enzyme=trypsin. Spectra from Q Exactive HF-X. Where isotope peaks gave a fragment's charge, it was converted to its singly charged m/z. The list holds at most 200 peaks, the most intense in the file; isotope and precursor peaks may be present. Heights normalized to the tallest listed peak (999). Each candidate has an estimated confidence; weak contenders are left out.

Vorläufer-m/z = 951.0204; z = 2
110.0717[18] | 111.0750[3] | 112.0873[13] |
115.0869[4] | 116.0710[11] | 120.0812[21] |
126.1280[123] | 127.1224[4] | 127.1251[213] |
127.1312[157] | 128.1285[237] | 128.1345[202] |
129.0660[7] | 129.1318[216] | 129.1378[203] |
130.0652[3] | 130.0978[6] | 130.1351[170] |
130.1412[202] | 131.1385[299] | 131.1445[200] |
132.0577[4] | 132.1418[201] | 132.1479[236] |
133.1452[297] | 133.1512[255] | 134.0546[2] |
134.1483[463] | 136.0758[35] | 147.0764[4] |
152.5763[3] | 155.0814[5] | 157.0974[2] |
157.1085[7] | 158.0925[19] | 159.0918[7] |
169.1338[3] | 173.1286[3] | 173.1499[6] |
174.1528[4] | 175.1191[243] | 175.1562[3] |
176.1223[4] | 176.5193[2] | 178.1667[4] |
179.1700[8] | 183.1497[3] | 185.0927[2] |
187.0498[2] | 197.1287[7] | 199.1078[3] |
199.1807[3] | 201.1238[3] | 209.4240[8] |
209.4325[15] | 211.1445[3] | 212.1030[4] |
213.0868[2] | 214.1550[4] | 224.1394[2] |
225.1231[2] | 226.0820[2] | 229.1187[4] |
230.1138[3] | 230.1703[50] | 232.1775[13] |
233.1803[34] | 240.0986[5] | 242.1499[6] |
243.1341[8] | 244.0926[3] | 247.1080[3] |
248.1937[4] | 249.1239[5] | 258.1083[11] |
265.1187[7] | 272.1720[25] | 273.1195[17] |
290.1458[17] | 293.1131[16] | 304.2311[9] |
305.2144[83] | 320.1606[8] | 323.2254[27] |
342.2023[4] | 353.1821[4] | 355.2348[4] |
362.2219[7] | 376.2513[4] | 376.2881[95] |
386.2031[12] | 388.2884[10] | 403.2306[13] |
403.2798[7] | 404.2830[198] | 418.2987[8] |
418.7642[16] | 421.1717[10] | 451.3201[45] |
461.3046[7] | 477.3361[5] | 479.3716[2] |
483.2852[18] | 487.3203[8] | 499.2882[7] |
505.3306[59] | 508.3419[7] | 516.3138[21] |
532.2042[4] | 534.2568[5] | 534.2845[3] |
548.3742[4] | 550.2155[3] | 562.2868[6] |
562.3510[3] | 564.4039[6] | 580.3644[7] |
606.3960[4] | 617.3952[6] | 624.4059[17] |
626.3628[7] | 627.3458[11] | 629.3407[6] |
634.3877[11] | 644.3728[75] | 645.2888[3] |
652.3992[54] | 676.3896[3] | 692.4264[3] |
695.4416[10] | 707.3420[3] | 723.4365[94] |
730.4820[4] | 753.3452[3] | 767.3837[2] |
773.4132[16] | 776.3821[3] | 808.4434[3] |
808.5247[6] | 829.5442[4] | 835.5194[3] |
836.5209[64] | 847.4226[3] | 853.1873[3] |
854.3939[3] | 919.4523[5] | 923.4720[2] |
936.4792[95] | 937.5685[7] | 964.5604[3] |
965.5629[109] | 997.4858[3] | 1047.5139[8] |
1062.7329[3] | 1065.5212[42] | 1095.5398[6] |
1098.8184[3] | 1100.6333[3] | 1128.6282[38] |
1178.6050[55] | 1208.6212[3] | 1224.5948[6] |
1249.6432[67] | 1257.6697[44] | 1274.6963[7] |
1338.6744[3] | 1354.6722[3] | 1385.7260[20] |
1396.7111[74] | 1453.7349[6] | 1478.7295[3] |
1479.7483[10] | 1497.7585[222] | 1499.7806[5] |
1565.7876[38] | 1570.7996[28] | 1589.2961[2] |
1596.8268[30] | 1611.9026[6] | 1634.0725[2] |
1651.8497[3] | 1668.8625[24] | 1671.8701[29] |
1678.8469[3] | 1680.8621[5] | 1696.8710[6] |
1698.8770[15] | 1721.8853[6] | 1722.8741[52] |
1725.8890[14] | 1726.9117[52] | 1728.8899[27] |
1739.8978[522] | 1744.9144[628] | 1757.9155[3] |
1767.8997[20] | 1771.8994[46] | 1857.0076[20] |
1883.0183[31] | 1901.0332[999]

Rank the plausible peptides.
* (tmtpro)-VTFALEYEQLLDR, 0.99

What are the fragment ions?
112.0873  imm. R-NH3
120.0812  imm. F
126.1280  reporter
127.1224  reporter
127.1251  reporter
127.1312  reporter
128.1285  reporter
128.1345  reporter
129.1318  reporter
129.1378  reporter
130.1351  reporter
130.1412  reporter
131.1385  reporter
131.1445  reporter
132.1418  reporter
132.1479  reporter
133.1452  reporter
133.1512  reporter
134.1483  reporter
136.0758  imm. Y
157.1085  y1-H2O
158.0925  y1-NH3
175.1191  y1
176.1223  y1 iso1
273.1195  y2-NH3
290.1458  y2
305.2144  cleaved tag
320.1606  int TFA
342.2023  int LLD
355.2348  int QLL
376.2881  a1
386.2031  y3-NH3
403.2306  y3
404.2830  b1
421.1717  int YEQ
477.3361  a2
487.3203  b2-H2O
499.2882  y4-NH3
505.3306  b2
516.3138  y4
534.2568  int YEQL
550.2155  int EYEQ
624.4059  a3
626.3628  y5-H2O
627.3458  y5-NH3
634.3877  b3-H2O
644.3728  y5
652.3992  b3
695.4416  a4
723.4365  b4
773.4132  y6
808.5247  a5
836.5209  b5
919.4523  y7-NH3
936.4792  y7
937.5685  a6
965.5629  b6
1047.5139  y8-H2O
1065.5212  y8
1100.6333  a7
1128.6282  b7
1178.6050  y9
1249.6432  y10
1257.6697  b8
1385.7260  b9
1396.7111  y11
1479.7483  y12-H2O
1497.7585  y12
1611.9026  b11
1726.9117  b12
1901.0332  prec

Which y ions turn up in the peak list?
y1, y2, y3, y4, y5, y6, y7, y8, y9, y10, y11 and y12.

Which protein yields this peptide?
Inter-alpha-trypsin inhibitor heavy chain H4 isoform X1 (LOC103060470, A0A9F5J9C9), residues 135 to 147.

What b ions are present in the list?
b1, b2, b3, b4, b5, b6, b7, b8, b9, b11 and b12.

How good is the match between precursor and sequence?
That is an error of -0.2 ppm, since the calculated m/z is 951.0206.